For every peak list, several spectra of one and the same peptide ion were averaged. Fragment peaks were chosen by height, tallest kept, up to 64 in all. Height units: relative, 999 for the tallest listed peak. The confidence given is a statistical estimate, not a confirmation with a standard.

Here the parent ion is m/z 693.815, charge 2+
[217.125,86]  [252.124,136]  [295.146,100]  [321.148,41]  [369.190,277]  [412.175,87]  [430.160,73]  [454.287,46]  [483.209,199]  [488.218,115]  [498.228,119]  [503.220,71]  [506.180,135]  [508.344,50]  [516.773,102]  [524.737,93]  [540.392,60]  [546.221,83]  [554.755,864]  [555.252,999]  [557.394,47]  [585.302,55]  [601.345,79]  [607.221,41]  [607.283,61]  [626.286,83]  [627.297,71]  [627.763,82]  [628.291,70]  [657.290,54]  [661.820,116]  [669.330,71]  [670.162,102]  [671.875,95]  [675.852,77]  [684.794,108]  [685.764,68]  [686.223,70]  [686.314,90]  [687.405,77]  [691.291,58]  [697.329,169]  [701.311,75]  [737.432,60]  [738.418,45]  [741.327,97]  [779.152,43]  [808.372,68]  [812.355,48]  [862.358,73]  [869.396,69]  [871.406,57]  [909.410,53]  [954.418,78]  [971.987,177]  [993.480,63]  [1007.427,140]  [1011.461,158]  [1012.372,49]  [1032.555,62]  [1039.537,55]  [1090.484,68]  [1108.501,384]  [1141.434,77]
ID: MFPGEQAGAEGHR, 99%
Modifications: none; Monoisotopic mass: 1385.6146 Da; Intensity explained: 54%
Fragment annotation:
369.190  y3
498.228  y4
626.286  y6
697.329  y7
954.418  y9
1011.461  y10
1108.501  y11
554.755  y11^2
628.291  y12^2
295.146  y2-NH3
808.372  y8-NH3
993.480  y10-H2O
1090.484  y11-H2O
546.221  y11-NH3^2
871.406  b9-H2O
684.794  prec-H2O^2
412.175  int. PGEQ
483.209  int. PGEQA
555.252  y11^2 13C

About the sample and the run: Species: Zea mays. Fragmentation: CID.